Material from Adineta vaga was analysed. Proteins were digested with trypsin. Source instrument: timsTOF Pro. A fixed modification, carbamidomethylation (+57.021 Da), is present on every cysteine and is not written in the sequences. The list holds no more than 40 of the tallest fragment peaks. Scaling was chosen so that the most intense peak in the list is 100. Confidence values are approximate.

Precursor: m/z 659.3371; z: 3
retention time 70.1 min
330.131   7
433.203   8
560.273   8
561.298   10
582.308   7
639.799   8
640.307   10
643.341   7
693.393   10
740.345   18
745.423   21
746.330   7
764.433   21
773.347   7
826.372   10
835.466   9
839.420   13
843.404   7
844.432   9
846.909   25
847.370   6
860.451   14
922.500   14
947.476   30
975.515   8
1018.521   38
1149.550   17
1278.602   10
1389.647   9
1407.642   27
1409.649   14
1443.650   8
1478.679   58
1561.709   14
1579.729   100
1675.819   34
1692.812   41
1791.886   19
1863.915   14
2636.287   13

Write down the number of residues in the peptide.
18 residues long.

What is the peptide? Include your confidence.
LAVLTAEEMASDALKEER
Confidence: 0.99
Other possibilities: nothing close

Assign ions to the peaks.
330.131 internal AEE, 433.203 y_3, 561.298 y_4, 639.799 y_11^2, 745.423 y_6, 846.909 y_15^2, 860.451 y_7, 947.476 y_8, 1018.521 y_9, 1149.550 y_10, 1278.602 y_11, 1389.647 y_12-H2O, 1407.642 y_12, 1478.679 y_13, 1561.709 y_14-H2O, 1579.729 y_14, 1692.812 y_15, 1791.886 y_16

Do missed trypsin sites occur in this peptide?
1 missed, following K15.